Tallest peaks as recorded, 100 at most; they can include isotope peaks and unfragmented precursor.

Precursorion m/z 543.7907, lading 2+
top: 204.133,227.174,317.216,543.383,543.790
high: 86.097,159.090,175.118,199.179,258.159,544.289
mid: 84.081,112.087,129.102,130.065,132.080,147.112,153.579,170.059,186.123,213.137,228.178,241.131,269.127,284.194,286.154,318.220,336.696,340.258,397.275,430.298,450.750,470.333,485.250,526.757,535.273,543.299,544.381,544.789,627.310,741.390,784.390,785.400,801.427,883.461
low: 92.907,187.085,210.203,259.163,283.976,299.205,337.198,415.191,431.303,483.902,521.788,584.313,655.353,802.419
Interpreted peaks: 175.118 is y(1) +R, 336.696 is y(6)²⁺, 801.427 is y(7) +E, 450.750 is y(8)²⁺ +V, 286.154 is b(2) +WV, 415.191 is b(3) +E, 485.250 is y(4)-NH3, 655.353 is y(6)-NH3, 883.461 is y(8)-NH3, 258.159 is a(2), 535.273 is precursor-NH3²⁺, 543.790 is precursor²⁺, 112.087 is Imm-R-NH3, 159.090 is Imm-W, 259.163 is a(2) iso1, 337.198 is y(6)²⁺ iso1, 544.289 is precursor²⁺ iso1, 544.789 is precursor²⁺ iso2
Ranked matches:
1) WVEAVGNRR (0.99)
Mods: none
Share of listed intensity explained: 36%
Backbone bonds with an ion: 4 of 8
Taxon: Nitrospira moscoviensis

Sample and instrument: Source organism: Nitrospira moscoviensis. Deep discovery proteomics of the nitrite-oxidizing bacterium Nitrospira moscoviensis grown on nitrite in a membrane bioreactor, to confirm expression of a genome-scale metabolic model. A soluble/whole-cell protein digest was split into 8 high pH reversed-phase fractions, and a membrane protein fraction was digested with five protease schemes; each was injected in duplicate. Conditions of this sample: run type: fraction series; strain: M-1; genome: NZ_CP011801.1; material: cells; medium: NOB mineral salts medium with nitrite; setting: membrane bioreactor, steady state; extract: soluble protein fraction, high pH reversed-phase fractionated; fraction: high pH fraction 5. Protease: trypsin. Instrument | Q Exactive.